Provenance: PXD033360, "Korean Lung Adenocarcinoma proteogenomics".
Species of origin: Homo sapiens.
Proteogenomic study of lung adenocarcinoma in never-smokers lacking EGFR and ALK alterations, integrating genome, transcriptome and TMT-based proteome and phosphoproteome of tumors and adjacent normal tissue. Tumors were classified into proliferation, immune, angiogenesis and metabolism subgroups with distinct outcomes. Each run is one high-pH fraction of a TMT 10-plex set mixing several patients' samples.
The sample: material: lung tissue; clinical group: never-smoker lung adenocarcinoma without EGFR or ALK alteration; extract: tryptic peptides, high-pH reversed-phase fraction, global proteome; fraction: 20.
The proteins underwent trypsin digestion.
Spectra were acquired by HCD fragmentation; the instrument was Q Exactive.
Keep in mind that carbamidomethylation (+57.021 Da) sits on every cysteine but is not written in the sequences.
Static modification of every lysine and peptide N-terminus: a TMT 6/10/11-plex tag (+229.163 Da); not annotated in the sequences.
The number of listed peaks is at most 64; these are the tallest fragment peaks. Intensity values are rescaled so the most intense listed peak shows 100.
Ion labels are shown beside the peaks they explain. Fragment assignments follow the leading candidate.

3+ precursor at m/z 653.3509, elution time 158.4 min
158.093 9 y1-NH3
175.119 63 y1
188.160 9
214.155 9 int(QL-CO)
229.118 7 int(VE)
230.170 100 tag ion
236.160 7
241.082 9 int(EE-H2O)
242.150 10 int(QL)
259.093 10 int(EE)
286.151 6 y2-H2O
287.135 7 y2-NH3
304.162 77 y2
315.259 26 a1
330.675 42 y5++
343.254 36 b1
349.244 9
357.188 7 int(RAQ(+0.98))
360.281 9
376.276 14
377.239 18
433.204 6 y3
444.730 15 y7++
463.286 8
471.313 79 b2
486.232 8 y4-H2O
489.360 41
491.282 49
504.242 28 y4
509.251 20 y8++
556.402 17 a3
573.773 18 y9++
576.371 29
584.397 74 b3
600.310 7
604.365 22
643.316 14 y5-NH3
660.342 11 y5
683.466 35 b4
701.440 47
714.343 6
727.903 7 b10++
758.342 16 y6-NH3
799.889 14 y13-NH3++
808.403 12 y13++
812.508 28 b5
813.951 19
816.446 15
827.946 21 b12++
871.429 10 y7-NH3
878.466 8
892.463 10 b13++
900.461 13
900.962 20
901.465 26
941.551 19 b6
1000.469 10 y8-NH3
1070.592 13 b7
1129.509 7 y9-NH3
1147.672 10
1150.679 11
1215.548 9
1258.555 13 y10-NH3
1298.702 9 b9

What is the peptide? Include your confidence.
IQLVEEELDRAQ(+0.98)ER (99%)